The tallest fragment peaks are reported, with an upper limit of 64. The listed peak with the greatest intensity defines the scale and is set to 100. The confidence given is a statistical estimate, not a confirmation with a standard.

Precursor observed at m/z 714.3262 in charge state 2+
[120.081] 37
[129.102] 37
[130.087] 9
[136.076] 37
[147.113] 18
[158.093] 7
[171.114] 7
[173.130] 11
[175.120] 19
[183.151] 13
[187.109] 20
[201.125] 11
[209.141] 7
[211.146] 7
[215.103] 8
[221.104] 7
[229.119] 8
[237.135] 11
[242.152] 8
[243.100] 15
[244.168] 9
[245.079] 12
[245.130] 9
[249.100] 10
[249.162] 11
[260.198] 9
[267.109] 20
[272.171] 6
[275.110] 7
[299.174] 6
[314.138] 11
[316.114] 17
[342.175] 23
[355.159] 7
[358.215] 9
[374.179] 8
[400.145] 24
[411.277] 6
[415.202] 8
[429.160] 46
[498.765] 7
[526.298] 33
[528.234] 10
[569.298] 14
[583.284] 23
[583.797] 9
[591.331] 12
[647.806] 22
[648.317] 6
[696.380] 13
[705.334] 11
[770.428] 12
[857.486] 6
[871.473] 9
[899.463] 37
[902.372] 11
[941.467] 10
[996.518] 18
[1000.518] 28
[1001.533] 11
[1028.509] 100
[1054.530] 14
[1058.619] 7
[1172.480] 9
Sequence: [Formyl]-LLRDPFEEHED - favoured, 80%; or anything else - outside chance, 20%
Peak assignments:
ion	m/z
imm(F)	120.08
y2-H2O	245.08
y3	400.15
b3	411.28
b4	526.30
b9^2+	583.28
b10^2+	647.81
precursor-H2O^2+	705.33
b6	770.43
a7	871.47
b7	899.46
b8	1028.51

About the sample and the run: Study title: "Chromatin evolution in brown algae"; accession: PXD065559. Sample conditions: organism: Undaria pinnatifida; medium: Provasoli enriched seawater; extract: acid-extracted histones, in-gel trypsin digest; method: Orbitrap Astral, data-dependent acquisition. Proteolysis was carried out with trypsin. Which fragmentation method? HCD.